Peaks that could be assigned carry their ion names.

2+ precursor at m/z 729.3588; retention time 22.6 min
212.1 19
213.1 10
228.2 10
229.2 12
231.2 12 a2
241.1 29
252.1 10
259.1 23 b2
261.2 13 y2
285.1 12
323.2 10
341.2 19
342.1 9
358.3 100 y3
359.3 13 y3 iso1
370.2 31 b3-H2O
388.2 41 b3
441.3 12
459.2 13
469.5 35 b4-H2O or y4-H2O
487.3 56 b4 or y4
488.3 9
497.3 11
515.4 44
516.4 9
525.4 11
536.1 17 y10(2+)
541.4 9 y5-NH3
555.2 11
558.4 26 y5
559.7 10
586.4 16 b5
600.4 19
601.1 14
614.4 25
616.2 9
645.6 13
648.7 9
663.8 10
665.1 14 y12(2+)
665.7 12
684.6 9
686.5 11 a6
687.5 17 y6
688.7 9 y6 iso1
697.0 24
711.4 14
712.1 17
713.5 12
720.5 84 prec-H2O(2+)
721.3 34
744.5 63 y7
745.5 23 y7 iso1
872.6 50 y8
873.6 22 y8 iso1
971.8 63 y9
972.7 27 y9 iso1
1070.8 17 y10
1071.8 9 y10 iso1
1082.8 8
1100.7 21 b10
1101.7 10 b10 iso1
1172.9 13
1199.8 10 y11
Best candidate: EEEVVKGEAEPNK
Confidence: very high, 99%
Modified residues: none | Chemical formula: C61H100N16O25 | Calculated mass: 1456.7046 Da | Error: -1.0 ppm | Matched intensity: 62% | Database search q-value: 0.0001 | Observed mass: 1456.703 Da | Residues the ladder does not order: A9-E10, N12-K13

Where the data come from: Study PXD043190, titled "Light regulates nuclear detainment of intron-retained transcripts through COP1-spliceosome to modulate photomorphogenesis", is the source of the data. Origin (species): Arabidopsis thaliana. Sample details: genotype: DCS4 overexpression (Flag tag); treatment: immunoprecipitation bait DCS4 (Flag tag). Protein digestion was performed with trypsin. These are HCD spectra acquired on Orbitrap Fusion. Fragment m/z values are accurate only to about 0.5.